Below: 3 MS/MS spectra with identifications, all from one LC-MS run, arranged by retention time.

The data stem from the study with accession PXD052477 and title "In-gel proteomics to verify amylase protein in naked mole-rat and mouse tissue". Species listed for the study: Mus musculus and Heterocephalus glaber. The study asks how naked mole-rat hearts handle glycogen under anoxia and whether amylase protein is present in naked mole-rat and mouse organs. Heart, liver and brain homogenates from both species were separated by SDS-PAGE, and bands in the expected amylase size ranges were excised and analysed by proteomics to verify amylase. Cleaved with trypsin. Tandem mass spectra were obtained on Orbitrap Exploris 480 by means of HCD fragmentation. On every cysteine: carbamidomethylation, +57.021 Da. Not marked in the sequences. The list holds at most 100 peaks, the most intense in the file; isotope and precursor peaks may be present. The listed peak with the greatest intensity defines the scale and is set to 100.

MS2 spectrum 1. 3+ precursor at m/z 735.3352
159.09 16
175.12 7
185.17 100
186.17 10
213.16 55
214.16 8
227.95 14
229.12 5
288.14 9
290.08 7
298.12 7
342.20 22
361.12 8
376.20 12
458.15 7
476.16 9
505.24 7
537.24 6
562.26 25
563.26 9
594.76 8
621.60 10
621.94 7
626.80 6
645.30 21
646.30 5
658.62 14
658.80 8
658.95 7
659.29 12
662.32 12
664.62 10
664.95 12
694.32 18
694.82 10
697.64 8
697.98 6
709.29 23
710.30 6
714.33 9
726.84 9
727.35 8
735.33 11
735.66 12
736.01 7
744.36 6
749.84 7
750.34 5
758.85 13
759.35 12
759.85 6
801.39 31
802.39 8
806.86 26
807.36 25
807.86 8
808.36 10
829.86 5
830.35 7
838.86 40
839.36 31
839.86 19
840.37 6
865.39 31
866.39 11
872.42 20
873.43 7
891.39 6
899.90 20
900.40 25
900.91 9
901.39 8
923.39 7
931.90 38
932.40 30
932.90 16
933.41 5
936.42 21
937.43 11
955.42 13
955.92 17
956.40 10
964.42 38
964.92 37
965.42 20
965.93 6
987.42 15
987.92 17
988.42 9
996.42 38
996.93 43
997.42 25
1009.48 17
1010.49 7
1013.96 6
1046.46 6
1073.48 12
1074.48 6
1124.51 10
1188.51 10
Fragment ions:
175.12	y1
376.20	y3
505.24	y4
562.26	y5
709.29	y6
865.39	y8
936.42	y9
1073.48	y10
537.24	y10²⁺
1188.51	y11
594.76	y11²⁺
658.80	y12²⁺
694.32	y13²⁺
758.85	y14²⁺
838.86	y15²⁺
931.90	y16²⁺
621.60	y16³⁺
996.42	y17²⁺
664.62	y17³⁺
697.64	y18³⁺
213.16	b2
342.20	b3
645.30	y6-CH4SO
744.36	y7-CH4SO
801.39	y8-CH4SO
872.42	y9-CH4SO
1009.48	y10-CH4SO
1124.51	y11-CH4SO
626.80	y12-CH4SO²⁺
726.84	y14-CH4SO²⁺
749.84	y14-H2O²⁺
806.86	y15-CH4SO²⁺
829.86	y15-H2O²⁺
830.35	y15-NH3²⁺
899.90	y16-CH4SO²⁺
923.39	y16-NH3²⁺
964.42	y17-CH4SO²⁺
987.42	y17-H2O²⁺
185.17	a2
735.33	precursor³⁺
229.12	int. VE
290.08	int. CE
361.12	int. CEA
458.15	int. EWC-H2O
476.16	int. EWC
159.09	immonium W
186.17	a2+i
214.16	b2+i
563.26	y5+i
621.94	y16³⁺+i
646.30	y6-CH4SO+i
664.95	y17³⁺+i
697.98	y18³⁺+i
710.30	y6+i
727.35	y14-CH4SO²⁺+i
735.66	precursor³⁺+i
736.01	precursor³⁺+2i
750.34	y14-H2O²⁺+i
759.35	y14²⁺+i
759.85	y14²⁺+2i
802.39	y8-CH4SO+i
807.36	y15-CH4SO²⁺+i
807.86	y15-CH4SO²⁺+2i
808.36	y15-CH4SO²⁺+3i
839.36	y15²⁺+i
839.86	y15²⁺+2i
840.37	y15²⁺+3i
866.39	y8+i
873.43	y9-CH4SO+i
900.40	y16-CH4SO²⁺+i
932.40	y16²⁺+i
932.90	y16²⁺+2i
937.43	y9+i
964.92	y17-CH4SO²⁺+i
965.42	y17-CH4SO²⁺+2i
965.93	y17-CH4SO²⁺+3i
987.92	y17-H2O²⁺+i
988.42	y17-H2O²⁺+2i
996.93	y17²⁺+i
997.42	y17²⁺+2i
1010.49	y10-CH4SO+i
1074.48	y10+i
First choice: LVEWCEAKDHAGVM[Oxidation]GESNR
Reliability: 0.99
Modified residues: oxidation on M14 | Cleavages seen: 16 of 18

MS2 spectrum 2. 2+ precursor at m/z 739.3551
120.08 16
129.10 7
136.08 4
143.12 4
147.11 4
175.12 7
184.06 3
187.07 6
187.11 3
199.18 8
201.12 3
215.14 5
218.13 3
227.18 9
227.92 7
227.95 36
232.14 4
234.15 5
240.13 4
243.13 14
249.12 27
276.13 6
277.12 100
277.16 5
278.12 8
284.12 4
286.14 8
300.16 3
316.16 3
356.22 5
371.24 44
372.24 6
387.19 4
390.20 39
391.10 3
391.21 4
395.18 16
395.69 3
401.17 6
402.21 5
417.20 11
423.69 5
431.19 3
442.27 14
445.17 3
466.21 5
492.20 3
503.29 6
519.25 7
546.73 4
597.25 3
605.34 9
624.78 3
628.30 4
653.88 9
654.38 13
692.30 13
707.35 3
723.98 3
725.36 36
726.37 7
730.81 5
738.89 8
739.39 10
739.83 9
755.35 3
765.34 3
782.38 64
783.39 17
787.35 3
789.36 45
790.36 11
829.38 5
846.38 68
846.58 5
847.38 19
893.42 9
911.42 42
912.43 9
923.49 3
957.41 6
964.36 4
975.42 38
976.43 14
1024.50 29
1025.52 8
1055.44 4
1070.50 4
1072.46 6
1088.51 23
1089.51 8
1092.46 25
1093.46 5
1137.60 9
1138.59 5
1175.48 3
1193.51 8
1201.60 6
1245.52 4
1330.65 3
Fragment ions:
175.12	y1
232.14	y2
466.21	y4
692.30	y6
789.36	y7
395.18	y7²⁺
846.38	y8
423.69	y8²⁺
975.42	y9
1088.51	y10
277.12	b2
390.20	b3
503.29	b4
402.21	y4-CH4SO
628.30	y6-CH4SO
725.36	y7-CH4SO
782.38	y8-CH4SO
911.42	y9-CH4SO
957.41	y9-H2O
1024.50	y10-CH4SO
1070.50	y10-H2O
249.12	a2
187.07	int. EG
199.18	int. LL-CO
215.14	int. EL-CO
227.18	int. LL
243.13	int. EL
284.12	int. EGP
300.16	int. LEG
120.08	immonium F
278.12	b2+i
391.21	b3+i
395.69	y7²⁺+i
726.37	y7-CH4SO+i
783.39	y8-CH4SO+i
790.36	y7+i
847.38	y8+i
912.43	y9-CH4SO+i
976.43	y9+i
1089.51	y10+i
First choice: FELLEGPPESM[Oxidation]GR
Reliability: 0.99
Modified residues: oxidation on M11 | Cleavages seen: 9 of 12

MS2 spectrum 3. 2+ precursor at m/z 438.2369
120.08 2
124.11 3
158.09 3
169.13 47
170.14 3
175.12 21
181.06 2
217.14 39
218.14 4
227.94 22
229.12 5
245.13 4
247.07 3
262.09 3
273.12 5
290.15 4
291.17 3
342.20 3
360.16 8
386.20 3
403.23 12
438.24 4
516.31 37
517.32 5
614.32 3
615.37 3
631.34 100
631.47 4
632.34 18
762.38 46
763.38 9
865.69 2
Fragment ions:
175.12	y1
290.15	y2
403.23	y3
516.31	y4
631.34	y5
762.38	y6
245.13	b2
360.16	b3
158.09	y1-NH3
273.12	y2-NH3
386.20	y3-NH3
614.32	y5-NH3
217.14	a2
438.24	precursor²⁺
229.12	int. DL
247.07	int. MD
342.20	int. DLL
218.14	a2+i
517.32	y4+i
632.34	y5+i
First choice: LMDLLDR
Reliability: 0.99
Modified residues: none | Cleavages seen: 6 of 6